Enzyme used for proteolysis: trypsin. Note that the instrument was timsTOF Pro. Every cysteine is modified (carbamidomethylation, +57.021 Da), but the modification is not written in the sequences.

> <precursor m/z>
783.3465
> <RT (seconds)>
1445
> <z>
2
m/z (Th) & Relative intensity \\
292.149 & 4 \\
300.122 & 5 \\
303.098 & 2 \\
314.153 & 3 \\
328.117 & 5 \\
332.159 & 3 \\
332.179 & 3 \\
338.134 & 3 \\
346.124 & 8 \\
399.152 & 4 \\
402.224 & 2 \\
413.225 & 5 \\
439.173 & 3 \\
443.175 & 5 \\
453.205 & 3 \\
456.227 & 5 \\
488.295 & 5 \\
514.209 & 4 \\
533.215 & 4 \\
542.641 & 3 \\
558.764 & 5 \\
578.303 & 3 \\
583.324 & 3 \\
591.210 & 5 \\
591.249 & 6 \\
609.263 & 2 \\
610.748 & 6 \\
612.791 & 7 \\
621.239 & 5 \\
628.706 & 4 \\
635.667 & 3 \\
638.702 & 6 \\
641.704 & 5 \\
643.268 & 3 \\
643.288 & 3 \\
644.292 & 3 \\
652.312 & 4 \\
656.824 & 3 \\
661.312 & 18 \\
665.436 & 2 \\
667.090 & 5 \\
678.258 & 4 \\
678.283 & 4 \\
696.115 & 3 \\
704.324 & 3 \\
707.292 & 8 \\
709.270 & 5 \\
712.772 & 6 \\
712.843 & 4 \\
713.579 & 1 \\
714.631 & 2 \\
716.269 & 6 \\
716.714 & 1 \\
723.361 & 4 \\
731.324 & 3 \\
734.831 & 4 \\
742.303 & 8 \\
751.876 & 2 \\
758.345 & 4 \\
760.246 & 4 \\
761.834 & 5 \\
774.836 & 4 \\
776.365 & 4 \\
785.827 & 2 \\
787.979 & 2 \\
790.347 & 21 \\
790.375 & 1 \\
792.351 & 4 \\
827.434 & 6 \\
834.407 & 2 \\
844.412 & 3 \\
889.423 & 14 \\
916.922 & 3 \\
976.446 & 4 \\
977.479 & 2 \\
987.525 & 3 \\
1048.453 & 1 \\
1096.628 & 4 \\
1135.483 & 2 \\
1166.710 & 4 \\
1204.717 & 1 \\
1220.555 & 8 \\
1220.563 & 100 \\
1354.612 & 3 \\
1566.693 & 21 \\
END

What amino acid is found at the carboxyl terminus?
The residue is arginine (R).

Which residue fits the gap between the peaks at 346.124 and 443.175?
The two peaks differ by 97.051; this matches proline (P), residue mass 97.053.

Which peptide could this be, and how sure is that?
{"DETPFSVFW(kyn)YDR": "highly likely, 90%"}

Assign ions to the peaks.
328.12	b3-H2O
332.16	PFS internal
346.12	b3
443.18	b4
453.21	y3
643.29	y4
652.31	y10-H2O^2+
661.31	y10^2+
758.35	b7-H2O
774.84	precursor-NH3^2+
790.35	y5
889.42	y6
976.45	y7
1220.56	y9

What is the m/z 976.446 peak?
Peak m/z 976.446 -> y7: the last 7 residues (SVFWYDR), charge 1+.